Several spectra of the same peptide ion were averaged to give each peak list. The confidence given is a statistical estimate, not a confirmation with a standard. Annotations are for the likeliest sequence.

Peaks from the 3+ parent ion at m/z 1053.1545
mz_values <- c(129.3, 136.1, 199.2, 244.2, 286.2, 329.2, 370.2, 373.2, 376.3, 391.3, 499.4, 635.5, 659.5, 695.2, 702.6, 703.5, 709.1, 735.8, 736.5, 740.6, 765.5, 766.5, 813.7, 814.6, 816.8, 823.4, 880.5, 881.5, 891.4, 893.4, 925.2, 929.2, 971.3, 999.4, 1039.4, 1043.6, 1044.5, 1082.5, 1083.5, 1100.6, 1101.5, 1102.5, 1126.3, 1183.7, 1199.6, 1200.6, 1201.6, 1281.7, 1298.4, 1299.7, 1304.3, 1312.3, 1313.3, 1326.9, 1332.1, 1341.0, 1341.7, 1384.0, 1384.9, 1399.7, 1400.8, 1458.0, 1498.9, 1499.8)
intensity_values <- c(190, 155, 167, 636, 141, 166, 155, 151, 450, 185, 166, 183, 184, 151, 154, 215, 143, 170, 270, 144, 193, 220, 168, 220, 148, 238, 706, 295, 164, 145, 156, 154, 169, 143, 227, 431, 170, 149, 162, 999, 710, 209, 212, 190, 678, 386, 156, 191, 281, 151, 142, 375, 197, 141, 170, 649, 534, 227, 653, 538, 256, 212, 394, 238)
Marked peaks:
376.3  y4+
635.5  y7+ +GSD
736.5  y8+ +T
823.4  y9+ +S
880.5  y10+ +G
1043.6  y11+ +Y
1100.6  y12+ +G
1199.6  y13+ +V
1399.7  y15+ +TV
1498.9  y16+ +V
925.2  y19++ +NHV
1126.3  y23++
1183.7  y24++ +D
1312.3  y26++ +PC(+57.02)
1341.0  y27++ +G
1458.0  y29++ +FS
244.2  b3+ +SGV
391.3  b4+ +F
1082.5  y12-H2O+
1083.5  y12-NH3+
373.2  b4-H2O+
136.1  imm(Y)
881.5  y10+ isotope
1044.5  y11+ isotope
1101.5  y12+ isotope
1200.6  y13+ isotope
1400.8  y15+ isotope
1499.8  y16+ isotope
Leading candidate: SGVFSGPC(+57.02)DTTTVNHVVTVVGYGSTGSDSGGR, firm, 99%
Modifications: carbamidomethylation on C8 | Intensity explained: 59%

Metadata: The sample is from Zea mays. Fragmentation technique: HCD. MS2 resolution: low (0.5 m/z tolerance).